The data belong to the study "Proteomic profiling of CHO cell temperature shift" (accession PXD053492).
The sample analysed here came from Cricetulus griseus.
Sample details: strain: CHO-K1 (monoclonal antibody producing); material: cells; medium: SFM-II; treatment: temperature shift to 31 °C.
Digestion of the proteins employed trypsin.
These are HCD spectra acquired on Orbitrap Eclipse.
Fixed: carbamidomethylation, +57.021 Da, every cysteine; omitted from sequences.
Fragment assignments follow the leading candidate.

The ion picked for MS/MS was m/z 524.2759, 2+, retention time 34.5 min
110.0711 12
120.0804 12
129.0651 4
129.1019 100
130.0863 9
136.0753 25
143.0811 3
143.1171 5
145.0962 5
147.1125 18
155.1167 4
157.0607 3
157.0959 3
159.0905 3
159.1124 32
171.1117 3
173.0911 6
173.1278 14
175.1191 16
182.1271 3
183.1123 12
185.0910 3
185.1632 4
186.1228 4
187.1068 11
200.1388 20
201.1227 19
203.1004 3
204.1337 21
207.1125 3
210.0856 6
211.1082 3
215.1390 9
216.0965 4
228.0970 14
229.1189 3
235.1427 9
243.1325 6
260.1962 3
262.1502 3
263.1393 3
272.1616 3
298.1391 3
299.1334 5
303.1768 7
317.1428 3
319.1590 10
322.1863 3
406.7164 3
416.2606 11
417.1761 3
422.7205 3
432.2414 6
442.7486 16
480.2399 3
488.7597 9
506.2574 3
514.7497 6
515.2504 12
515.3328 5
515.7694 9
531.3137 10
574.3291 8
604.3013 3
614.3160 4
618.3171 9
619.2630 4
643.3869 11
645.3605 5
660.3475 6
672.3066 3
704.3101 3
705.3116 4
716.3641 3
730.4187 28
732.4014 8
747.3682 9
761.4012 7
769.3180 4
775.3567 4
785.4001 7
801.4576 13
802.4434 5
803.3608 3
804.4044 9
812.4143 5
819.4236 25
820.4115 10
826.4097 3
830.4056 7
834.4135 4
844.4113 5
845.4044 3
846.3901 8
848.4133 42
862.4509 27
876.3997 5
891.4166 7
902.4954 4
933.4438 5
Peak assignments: 147.1125 -> y1 +K, 204.1337 -> y2 +G, 319.1590 -> y3 +D, 432.2414 -> y4 +L, 618.3171 -> y5 +W, 747.3682 -> y6 +E, 848.4133 -> y7 +T, 488.7597 -> y8(2+) +K, 200.1388 -> b2 +AK, 844.4113 -> b7, 422.7205 -> b7(2+), 129.1019 -> y1-H2O, 130.0863 -> y1-NH3, 186.1228 -> y2-H2O, 187.1068 -> y2-NH3, 830.4056 -> y7-H2O, 480.2399 -> y8-NH3(2+), 182.1271 -> b2-H2O, 183.1123 -> b2-NH3, 826.4097 -> b7-H2O, 515.7694 -> precursor-NH3(2+), 417.1761 -> TEW internal, 159.0905 -> immonium W
Hits: {"AKTEWLDGK": 0.99}
Chemical formula: C47H74N12O15
Calculated mass: 1046.5397 Da
Precursor mass error: -2.3 ppm
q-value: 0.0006
Peptide ends: one end was not made by the enzyme
Order not fixed by the main ion series: none